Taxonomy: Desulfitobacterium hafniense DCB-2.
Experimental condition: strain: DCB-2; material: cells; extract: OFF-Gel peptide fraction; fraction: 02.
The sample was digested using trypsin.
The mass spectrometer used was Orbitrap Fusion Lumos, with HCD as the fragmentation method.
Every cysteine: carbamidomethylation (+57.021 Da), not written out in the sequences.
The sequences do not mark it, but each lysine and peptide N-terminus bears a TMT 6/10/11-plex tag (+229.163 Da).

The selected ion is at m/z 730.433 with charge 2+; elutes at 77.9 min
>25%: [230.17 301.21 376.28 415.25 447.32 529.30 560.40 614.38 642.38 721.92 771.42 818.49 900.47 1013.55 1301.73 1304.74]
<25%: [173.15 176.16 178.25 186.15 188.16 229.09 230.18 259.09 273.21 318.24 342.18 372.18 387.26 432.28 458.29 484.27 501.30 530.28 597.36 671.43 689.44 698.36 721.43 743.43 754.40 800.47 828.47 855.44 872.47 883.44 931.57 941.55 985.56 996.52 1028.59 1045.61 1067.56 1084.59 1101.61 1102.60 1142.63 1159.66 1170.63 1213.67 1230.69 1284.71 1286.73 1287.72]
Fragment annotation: 229.09 -> int. NN, 230.17 -> intact tag, 259.09 -> int. EE, 273.21 -> a1, 301.21 -> b1, 342.18 -> int. NNI, 372.18 -> int. IEE, 376.28 -> y1, 387.26 -> a2, 415.25 -> b2, 447.32 -> y2, 501.30 -> a3, 529.30 -> b3, 560.40 -> y3, 614.38 -> a4, 642.38 -> b4, 671.43 -> y4-H2O, 689.44 -> y4, 721.43 -> prec-H2O(2+), 721.92 -> prec-NH3(2+), 743.43 -> a5, 754.40 -> b5-NH3, 771.42 -> b5, 800.47 -> y5-H2O, 818.49 -> y5, 872.47 -> a6, 883.44 -> b6-NH3, 900.47 -> b6, 931.57 -> y6, 985.56 -> a7, 996.52 -> b7-NH3, 1013.55 -> b7, 1028.59 -> y7-NH3, 1045.61 -> y7, 1067.56 -> b8-NH3, 1084.59 -> b8, 1142.63 -> y8-NH3, 1159.66 -> y8
Possible peptides:
  ANNIEELAK, probability 99%
Calculated mass: 1458.8448 Da | Share of listed intensity explained: 79% | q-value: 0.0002